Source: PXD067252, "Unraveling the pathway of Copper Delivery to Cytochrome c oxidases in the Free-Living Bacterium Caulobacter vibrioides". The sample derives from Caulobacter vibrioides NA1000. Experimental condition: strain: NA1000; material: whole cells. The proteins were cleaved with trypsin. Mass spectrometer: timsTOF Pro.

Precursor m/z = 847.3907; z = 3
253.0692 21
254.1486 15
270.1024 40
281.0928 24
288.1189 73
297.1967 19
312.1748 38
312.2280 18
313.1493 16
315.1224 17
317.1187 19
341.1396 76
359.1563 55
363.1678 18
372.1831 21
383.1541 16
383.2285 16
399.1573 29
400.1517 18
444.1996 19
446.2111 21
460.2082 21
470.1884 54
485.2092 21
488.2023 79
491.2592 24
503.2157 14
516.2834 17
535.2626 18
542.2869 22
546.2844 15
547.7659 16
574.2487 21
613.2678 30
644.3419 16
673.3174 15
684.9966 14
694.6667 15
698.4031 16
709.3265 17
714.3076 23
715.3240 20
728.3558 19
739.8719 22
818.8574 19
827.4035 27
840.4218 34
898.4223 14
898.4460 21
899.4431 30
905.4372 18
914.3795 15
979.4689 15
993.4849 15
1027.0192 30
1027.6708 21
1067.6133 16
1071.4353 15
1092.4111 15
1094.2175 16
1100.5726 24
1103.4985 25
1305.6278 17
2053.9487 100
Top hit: ADTAEPFEAVVFDSYALTADDHR 0.90
Modifications: none
Molecular formula: C112H162N28O40
Calculated mass: 2539.1503 Da
Error: -0.0 ppm
Explained intensity: 31%
Protein: SpsG-related polysaccharide biosynthesis protein (flmD, A0A0H3CDI2)
Taxon: Caulobacter vibrioides
Observed mass: 2539.150 Da
Order not fixed by the main ion series: A1-T3, P6-Y15, A19-D21, H22-R23
Peak assignments: b5 at 488.2023; b4-H2O at 341.1396; b3 at 288.1189; b4 at 359.1563; b5-H2O at 470.1884; y2 at 312.1748; y5 at 613.2678; y7 at 827.4035; y6 at 714.3076; y8 at 898.4460; b9-H2O at 914.3795; internal EPFE at 503.2157